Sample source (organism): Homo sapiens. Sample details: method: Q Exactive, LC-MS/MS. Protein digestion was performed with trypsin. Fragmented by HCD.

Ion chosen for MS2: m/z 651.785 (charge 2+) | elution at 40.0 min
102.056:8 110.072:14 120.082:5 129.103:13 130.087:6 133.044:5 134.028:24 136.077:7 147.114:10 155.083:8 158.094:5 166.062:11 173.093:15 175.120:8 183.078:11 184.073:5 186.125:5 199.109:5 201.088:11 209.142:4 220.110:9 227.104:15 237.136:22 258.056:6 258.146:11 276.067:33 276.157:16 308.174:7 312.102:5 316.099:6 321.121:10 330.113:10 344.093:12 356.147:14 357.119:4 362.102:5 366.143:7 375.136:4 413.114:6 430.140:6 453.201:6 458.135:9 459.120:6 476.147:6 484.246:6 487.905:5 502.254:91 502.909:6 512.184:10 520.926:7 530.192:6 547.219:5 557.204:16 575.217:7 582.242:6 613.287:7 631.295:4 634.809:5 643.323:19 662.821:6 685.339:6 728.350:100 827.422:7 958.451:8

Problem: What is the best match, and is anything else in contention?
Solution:
- EAC[Carbamidomethyl]N[Deamidated]VPEPEEK, probability 99%

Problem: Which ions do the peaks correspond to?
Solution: a1 at 102.06, y1-H2O at 129.10, y1-NH3 at 130.09, immonium C(cam) at 133.04, y1 at 147.11, a2 at 173.09, b2-H2O at 183.08, internal-PE-CO at 199.11, b2 at 201.09, internal-PE at 227.10, y2-H2O at 258.15, internal-C[Carbamidomethyl]N[Deamidated] at 276.07, y2 at 276.16, internal-EPE at 356.15, internal-C[Carbamidomethyl]N[Deamidated]V at 375.14, internal-PEPE at 453.20, b4-H2O at 458.14, b4-NH3 at 459.12, b4 at 476.15, y4-H2O at 484.25, y4 at 502.25, a5 at 547.22, b5-H2O at 557.20, b5 at 575.22, internal-PEPEE at 582.24, y5-H2O at 613.29, y5 at 631.30, y6 at 728.35, y7 at 827.42